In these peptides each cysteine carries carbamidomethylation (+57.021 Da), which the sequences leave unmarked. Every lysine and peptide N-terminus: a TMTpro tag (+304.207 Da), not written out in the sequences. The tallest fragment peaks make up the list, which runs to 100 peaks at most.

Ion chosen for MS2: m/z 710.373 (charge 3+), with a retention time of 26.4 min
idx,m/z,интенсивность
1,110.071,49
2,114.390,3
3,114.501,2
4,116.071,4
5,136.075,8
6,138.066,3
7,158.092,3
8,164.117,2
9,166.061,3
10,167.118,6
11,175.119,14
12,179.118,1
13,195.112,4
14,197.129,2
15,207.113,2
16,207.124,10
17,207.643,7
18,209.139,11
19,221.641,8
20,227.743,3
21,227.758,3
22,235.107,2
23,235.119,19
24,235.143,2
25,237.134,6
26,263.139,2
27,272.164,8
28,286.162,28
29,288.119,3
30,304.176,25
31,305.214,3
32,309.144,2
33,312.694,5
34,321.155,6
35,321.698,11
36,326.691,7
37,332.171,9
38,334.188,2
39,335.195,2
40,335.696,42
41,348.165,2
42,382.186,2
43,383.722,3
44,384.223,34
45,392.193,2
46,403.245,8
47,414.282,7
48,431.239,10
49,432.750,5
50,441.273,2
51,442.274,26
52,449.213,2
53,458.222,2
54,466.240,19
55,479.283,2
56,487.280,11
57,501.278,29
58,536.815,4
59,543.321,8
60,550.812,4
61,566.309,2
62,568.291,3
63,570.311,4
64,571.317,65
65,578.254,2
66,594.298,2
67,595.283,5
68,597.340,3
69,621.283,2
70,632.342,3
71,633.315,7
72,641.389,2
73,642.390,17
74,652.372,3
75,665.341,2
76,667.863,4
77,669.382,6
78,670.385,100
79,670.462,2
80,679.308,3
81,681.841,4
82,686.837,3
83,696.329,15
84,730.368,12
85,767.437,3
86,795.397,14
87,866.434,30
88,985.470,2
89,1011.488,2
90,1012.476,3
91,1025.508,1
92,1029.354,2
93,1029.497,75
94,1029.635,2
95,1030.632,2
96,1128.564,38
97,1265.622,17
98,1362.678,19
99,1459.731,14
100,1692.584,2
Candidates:
1) HEVPPHVYAVTEGAYR, probability 99%
Formula: C91[13C]7H146N24[15N]2O27; Theoretical neutral mass: 2128.1026 Da; Share of listed intensity explained: 85%; Bond coverage: 13 of 15; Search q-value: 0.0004; Protein match: Myosin-14 (MYH14, Q7Z406); Location: 168-183; Protein's organism: Homo sapiens
Peak identities: 110.071 H immonium; 136.075 Y immonium; 158.092 y(1)-NH3; 167.118 int PP-CO; 175.119 y(1); 195.112 int PP; 197.129 int VP; 207.113 int YA-CO; 207.124 int PH-CO; 209.139 int HV-CO; 221.641 b(1)(2+); 235.107 int YA; 235.119 int PH; 235.143 int VY-CO; 237.134 int HV; 263.139 int VY; 286.162 b(2)(2+); 288.119 int TEG; 305.214 cleaved tag; 321.155 y(2)-NH3; 326.691 b(3)-H2O(2+); 332.171 int PPH; 334.188 int PHV; 335.696 b(3)(2+); 384.223 b(4)(2+); 392.193 y(3)-NH3; 414.282 a(1); 431.239 int VPPH; 432.750 b(5)(2+); 442.274 b(1); 449.213 y(4)-NH3; 466.240 y(4); 501.278 b(6)(2+); 543.321 a(2); 550.812 b(7)(2+); 568.291 int PHVYA; 571.317 b(2); 578.254 y(5)-NH3; 594.298 int PPHVY; 595.283 y(5); 632.342 b(8)(2+); 633.315 y(11)(2+); 642.390 a(3); 652.372 b(3)-H2O; 665.341 int PPHVYA; 667.863 b(9)(2+); 670.385 b(3); 679.308 y(6)-NH3; 681.841 y(12)(2+); 696.329 y(6); 730.368 y(13)(2+); 767.437 b(4); 795.397 y(7); 866.434 y(8); 1011.488 y(9)-H2O; 1012.476 y(9)-NH3; 1029.497 y(9); 1128.564 y(10); 1265.622 y(11); 1362.678 y(12); 1459.731 y(13)

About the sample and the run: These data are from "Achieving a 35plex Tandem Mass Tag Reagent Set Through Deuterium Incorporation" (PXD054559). The sample is from Homo sapiens. The study extends TMTpro isobaric tagging to a 35-plex set by adding deuterium-containing reporter variants, normalising non-deuterated and deuterated channels as separate sub-plexes joined by a bridge channel. The approach was applied to compare protein expression between human cell lines and to a cysteine chemoproteomics experiment for compounds binding Pin1 cysteine-113. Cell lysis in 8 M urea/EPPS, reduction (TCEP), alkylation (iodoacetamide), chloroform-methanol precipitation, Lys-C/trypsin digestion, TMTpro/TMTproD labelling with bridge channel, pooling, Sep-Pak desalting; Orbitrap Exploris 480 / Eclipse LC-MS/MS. The sample: material: cells. Cleavage enzyme: trypsin. The fragments were produced by HCD.